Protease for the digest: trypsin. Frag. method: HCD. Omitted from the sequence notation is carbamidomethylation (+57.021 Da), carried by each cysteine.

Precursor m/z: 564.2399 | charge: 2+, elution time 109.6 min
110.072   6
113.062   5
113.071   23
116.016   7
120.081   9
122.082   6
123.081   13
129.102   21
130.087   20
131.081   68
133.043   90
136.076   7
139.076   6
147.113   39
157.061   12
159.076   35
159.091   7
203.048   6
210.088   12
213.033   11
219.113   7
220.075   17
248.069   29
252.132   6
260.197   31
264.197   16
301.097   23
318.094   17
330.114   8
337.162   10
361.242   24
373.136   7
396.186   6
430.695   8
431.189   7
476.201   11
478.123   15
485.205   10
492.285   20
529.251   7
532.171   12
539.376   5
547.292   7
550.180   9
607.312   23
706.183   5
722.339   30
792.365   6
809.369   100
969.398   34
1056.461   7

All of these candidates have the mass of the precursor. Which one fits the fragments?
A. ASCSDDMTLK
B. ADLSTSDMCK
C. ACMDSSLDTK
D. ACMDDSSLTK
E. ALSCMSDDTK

Which one? A, ASCSDDMTLK. The counts of b and y ions that match are 10 for A, 1 for B, 1 for C, 2 for D and 1 for E.

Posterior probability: 99%
Ion assignments: y1+ (147.113), y2+ (260.197), y3+ (361.242), y4+ (492.285), y5+ (607.312), y6+ (722.339), y7+ (809.369), y8+ (969.398), y8++ (485.205), b2+ (159.076), y1-H2O+ (129.102), y1-NH3+ (130.087), y7-H2O++ (396.186), y8-H2O++ (476.201), b3-H2O+ (301.097), a2+ (131.081), internal SC-CO (220.075), internal SC (248.069), internal SDD (318.094), internal CSDD (478.123), immonium C(cam) (133.043)